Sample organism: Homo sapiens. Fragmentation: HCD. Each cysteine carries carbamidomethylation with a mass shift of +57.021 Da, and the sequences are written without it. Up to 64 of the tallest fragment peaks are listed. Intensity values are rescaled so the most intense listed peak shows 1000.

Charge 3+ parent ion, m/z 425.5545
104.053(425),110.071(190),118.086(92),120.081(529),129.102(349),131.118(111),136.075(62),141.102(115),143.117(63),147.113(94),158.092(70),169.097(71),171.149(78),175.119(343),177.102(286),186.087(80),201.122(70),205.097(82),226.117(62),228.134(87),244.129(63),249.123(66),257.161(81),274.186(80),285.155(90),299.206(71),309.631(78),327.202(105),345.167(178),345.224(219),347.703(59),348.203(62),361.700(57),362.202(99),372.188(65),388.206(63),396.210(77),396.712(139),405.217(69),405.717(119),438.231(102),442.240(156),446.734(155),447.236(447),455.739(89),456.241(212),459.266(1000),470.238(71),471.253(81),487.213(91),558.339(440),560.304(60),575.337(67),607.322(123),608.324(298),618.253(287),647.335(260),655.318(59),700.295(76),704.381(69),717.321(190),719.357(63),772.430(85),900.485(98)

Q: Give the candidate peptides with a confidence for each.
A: MN(deam)KQDVVNAVR, probability 95%; else MNKQ(deam)DVVNAVR, probability 5%
The doubt is over which residue is modified.

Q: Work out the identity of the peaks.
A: 104.053 [immonium M] | 158.092 [y1-NH3] | 175.119 [y1] | 257.161 [y2-NH3] | 274.186 [y2] | 285.155 [VNA internal] | 309.631 [b5++] | 345.224 [y3] | 372.188 [N(deam)KQ internal] | 442.240 [y4-NH3] | 459.266 [y4] | 471.253 [KQDV internal] | 487.213 [N(deam)KQD internal] | 558.339 [y5] | 618.253 [b5] | 700.295 [b6-NH3] | 717.321 [b6] | 772.430 [y7] | 900.485 [y8]